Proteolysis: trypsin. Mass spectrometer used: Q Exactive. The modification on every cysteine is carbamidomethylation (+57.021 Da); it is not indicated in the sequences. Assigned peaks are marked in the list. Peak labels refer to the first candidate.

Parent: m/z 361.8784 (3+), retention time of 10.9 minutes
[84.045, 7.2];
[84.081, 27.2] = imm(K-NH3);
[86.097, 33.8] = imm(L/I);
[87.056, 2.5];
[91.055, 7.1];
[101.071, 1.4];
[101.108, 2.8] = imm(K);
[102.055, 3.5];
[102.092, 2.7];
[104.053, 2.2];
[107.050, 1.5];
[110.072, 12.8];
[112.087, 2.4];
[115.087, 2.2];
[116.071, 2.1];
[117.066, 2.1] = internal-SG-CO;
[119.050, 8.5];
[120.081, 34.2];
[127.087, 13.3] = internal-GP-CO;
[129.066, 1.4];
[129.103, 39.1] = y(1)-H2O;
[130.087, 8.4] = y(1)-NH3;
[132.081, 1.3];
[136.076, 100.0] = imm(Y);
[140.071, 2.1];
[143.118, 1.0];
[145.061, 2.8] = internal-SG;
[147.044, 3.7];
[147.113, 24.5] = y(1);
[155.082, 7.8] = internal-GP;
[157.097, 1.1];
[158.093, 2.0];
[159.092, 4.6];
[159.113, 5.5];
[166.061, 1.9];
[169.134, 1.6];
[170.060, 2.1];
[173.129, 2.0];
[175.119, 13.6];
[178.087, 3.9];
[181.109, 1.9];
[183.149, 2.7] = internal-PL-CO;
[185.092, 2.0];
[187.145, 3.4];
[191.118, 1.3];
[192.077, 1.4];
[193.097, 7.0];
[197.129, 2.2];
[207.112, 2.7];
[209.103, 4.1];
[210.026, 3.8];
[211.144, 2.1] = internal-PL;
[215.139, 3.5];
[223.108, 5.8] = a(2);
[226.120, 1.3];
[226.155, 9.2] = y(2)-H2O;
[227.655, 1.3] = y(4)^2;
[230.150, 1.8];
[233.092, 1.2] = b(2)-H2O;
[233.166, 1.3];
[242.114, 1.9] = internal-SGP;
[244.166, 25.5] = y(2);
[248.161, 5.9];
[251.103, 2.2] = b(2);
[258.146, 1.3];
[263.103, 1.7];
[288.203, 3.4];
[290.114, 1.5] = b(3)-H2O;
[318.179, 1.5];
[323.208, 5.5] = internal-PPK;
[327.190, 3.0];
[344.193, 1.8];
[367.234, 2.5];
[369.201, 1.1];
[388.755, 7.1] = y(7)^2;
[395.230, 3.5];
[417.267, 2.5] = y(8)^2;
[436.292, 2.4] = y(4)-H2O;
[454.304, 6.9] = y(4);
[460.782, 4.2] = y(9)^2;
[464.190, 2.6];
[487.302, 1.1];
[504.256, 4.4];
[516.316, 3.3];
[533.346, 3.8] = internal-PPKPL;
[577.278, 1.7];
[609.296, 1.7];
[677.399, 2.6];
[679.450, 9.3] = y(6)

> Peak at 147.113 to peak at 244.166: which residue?
It works out to 97.053, which fits proline (P) (residue mass 97.053).

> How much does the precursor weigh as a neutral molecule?
1082.613 Da, where the mass equals 3 times (m/z − 1.00728).

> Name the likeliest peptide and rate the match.
YSGPPKPLPK
Confidence in the match: 99%
Other candidates: -

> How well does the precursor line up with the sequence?
The deviation from the calculated m/z of 361.8781 is +0.9 ppm.

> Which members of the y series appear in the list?
y1, y2, y4, y6, y7, y8 and y9.

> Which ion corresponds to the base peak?
It is imm(Y) at m/z 136.076: the immonium ion of tyrosine.